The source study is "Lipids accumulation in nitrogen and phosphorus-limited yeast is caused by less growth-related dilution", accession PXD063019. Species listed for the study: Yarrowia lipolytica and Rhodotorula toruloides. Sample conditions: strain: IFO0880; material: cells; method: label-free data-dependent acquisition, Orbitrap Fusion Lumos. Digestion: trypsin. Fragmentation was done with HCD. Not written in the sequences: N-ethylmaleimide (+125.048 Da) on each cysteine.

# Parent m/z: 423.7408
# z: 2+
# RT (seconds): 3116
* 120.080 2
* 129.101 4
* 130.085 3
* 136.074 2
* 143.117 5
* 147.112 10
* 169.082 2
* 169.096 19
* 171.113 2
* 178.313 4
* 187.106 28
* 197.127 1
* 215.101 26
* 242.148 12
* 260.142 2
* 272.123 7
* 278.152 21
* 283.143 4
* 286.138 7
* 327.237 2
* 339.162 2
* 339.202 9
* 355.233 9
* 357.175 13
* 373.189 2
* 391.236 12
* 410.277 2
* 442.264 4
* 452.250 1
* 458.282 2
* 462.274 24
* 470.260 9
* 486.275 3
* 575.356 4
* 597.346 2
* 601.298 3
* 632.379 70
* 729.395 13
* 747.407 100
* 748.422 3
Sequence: VDGLALMK
Probability: 0.99
Modifications: none; Molecular formula: C37H67N9O11S; Theoretical neutral mass: 845.4681 Da; Error: -1.2 ppm; Explained intensity: 83%; Bonds covered: 7 of 7
Fragment annotation: 147.112: y1; 278.152: y2; 391.236: y3; 462.274: y4; 575.356: y5; 632.379: y6; 747.407: y7; 215.101: b2; 272.123: b3; 129.101: y1-H2O; 130.085: y1-NH3; 260.142: y2-H2O; 729.395: y7-H2O; 187.106: a2; 143.117: int(GL-CO); 171.113: int(GL); 242.148: int(GLA); 286.138: int(DGL); 355.233: int(GLAL); 357.175: int(DGLA)